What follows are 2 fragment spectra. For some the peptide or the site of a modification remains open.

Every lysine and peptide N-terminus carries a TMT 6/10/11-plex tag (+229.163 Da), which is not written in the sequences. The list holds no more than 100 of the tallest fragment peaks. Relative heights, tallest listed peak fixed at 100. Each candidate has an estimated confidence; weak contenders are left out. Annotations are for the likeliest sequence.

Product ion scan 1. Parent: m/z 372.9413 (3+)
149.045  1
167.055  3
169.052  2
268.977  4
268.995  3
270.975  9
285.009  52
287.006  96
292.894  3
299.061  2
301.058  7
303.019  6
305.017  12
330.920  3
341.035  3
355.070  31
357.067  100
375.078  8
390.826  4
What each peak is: no assignments
Matches: unidentified

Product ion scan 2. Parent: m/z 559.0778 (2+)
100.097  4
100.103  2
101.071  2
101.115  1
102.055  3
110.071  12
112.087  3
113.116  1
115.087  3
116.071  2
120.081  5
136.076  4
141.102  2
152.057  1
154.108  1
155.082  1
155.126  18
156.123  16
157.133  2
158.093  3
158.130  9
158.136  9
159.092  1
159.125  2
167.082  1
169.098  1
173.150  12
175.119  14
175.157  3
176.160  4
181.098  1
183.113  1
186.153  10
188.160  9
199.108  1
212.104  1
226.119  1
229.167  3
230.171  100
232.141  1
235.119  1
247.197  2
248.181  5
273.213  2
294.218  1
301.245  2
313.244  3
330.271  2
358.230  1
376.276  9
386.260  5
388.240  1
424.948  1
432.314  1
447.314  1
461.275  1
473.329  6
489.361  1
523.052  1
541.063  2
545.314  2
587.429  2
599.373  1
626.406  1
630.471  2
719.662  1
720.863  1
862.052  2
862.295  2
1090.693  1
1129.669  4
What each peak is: no assignments
Matches: unknown

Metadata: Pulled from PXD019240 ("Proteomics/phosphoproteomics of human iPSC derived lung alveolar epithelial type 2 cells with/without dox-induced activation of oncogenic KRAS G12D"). Source organism: Homo sapiens. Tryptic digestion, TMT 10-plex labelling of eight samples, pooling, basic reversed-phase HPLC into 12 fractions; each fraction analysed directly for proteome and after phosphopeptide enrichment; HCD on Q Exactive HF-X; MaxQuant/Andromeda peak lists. Sample conditions: strain: iPSC line with NKX2-1 GFP and SFTPC tdTomato reporters; material: iPSC-derived alveolar epithelial type 2 cells; genotype: doxycycline-inducible KRAS G12D in AAVS1; extract: phosphopeptide enrichment; tmt mix: doxycycline vs vehicle. The protease used was trypsin. Analysis was carried out on Q Exactive HF-X. Where isotope peaks gave a fragment's charge, it was converted to its singly charged m/z.